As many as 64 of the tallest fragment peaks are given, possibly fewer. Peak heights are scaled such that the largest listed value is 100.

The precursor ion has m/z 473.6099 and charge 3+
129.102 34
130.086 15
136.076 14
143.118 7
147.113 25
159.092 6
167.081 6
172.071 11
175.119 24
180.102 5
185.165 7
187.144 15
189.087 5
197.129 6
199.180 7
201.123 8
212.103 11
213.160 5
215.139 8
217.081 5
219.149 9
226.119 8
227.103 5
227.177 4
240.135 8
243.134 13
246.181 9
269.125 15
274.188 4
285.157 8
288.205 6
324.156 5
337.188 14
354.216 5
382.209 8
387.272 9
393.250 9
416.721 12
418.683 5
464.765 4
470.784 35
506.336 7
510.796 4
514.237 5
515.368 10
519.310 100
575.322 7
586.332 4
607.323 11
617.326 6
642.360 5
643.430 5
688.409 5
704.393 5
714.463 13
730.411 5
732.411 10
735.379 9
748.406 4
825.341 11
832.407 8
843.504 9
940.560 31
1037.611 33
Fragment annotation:
172.071 → int(NG)
175.119 → y1
185.165 → int(IV-CO)
212.103 → b2
213.160 → int(IV)
227.103 → int(PE)
269.125 → b3
274.188 → y2
285.157 → int(NGL)
324.156 → int(PPE)
354.216 → a4
382.209 → b4
387.272 → y3
470.784 → y8 2+
510.796 → y9-NH3 2+
515.368 → y4
519.310 → y9 2+
643.430 → y5
714.463 → y6
843.504 → y7
940.560 → y8
1037.611 → y9
Interpretation: PNGLPPEAQKIVR
Posterior probability: 0.99
Formula: C63H107N19O18
Precursor mass error: +2.6 ppm
Matched intensity: 49%
Bonds covered: 11 of 12
Observed mass: 1417.808 Da
Peptide ends: one end was not made by the enzyme

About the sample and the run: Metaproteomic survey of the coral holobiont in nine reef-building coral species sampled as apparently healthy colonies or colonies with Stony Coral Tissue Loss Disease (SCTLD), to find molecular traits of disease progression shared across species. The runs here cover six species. Sample details: organism: Pseudodiploria strigosa; material: coral nubbin (tissue with skeleton). Cleaved with trypsin. MS used: Orbitrap Fusion Lumos.